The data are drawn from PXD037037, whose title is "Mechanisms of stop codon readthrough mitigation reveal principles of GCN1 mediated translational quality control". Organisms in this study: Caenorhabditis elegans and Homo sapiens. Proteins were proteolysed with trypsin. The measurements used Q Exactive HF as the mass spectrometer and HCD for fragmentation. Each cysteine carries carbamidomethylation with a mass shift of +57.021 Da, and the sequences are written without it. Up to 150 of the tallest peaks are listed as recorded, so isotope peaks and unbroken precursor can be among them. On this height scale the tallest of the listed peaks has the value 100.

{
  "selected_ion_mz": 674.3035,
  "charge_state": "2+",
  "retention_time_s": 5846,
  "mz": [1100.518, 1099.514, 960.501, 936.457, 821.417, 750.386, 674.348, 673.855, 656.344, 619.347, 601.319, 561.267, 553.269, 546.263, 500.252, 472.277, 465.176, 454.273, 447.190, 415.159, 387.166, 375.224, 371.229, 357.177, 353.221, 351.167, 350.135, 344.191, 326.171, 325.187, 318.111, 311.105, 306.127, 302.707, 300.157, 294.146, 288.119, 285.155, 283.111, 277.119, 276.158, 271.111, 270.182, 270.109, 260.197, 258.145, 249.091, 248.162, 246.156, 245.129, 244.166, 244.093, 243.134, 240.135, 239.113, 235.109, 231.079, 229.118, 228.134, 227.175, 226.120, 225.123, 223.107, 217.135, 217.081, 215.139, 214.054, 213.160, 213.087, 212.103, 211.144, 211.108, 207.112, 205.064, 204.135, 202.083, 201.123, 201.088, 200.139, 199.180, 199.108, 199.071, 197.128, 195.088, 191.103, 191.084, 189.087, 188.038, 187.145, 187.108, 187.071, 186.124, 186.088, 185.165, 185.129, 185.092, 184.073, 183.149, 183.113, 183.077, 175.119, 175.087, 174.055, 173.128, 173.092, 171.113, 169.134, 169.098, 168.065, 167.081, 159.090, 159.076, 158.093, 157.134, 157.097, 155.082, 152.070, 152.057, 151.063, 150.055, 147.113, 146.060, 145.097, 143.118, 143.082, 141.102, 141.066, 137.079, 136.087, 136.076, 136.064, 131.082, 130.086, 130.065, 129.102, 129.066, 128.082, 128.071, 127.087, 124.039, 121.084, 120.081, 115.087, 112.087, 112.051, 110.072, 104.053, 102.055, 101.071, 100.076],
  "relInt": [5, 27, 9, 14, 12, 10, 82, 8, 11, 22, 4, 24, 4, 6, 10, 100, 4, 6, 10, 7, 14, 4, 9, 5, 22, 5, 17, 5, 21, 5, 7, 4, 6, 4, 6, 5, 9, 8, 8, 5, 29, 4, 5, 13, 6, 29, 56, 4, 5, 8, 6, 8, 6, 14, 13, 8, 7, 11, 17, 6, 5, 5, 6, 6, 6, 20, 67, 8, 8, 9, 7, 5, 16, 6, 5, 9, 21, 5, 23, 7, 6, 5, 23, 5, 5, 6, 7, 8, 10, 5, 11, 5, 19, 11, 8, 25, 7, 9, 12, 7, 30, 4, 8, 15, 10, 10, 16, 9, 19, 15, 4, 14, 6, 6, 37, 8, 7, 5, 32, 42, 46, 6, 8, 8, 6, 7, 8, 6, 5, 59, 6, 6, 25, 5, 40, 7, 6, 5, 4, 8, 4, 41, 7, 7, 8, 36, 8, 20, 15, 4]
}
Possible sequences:
1. TM(ox)YDAMFPVEK (almost certain, 99%)
Modifications: oxidation on M2
Calculated monoisotopic mass: 1346.5887 Da
Precursor mass error: +2.8 ppm
Protein match: cAMP-dependent protein kinase regulatory subunit (kin-2, P30625)
Residues: 133-143
Organism: Caenorhabditis elegans
Observed mass: 1346.592 Da
Stretches of unproven order: T1-M2
Assignments: y1 147.113; y2 276.158; y3 375.224; y4 472.277; y5 619.347; y6 750.386; y7 821.417; y8 936.457; y9 1099.514; b2 249.091; y1-H2O 129.102; y1-NH3 130.086; y2-H2O 258.145; b2-CH4SO 185.092; b2-H2O 231.079; DAM internal 318.111; PVE internal 326.171; YDA internal 350.135; E immonium 102.055; M immonium 104.053; F immonium 120.081; Y immonium 136.076; F immonium iso1 121.084; Y immonium iso1 137.079; y9 iso1 1100.518